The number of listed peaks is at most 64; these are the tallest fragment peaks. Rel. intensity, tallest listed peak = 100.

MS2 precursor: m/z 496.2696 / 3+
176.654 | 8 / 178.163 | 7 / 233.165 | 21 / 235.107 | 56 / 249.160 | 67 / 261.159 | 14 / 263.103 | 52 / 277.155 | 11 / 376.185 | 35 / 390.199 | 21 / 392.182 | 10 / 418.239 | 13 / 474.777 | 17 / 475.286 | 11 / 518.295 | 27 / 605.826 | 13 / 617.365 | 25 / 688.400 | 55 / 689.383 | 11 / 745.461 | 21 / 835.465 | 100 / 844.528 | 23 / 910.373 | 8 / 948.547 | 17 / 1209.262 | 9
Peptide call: YLDFIFAVKNEK 99%
Modifications: none | Chemical formula: C72H107N15O19 | Monoisotopic mass: 1485.7868 Da | Mass error: +0.1 ppm | Share of listed intensity explained: 85% | Taxon: Mus musculus | Stretches of unproven order: Y1-L2, N10-K12
Assigned peaks: y3 at 390.199; y4 at 518.295; y5 at 617.365; y6 at 688.400; y7 at 835.465; y7++ at 418.239; y8 at 948.547; y8++ at 474.777; y10++ at 605.826; b2 at 277.155; b3 at 392.182; a2 at 249.160; FI-CO internal at 233.165; DF-CO internal at 235.107; FI internal at 261.159; DF internal at 263.103; LDF internal at 376.185

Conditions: The specimen is from Mus musculus. The sample was digested using trypsin. Instrument used: Orbitrap Exploris 480. Fragmentation used: HCD.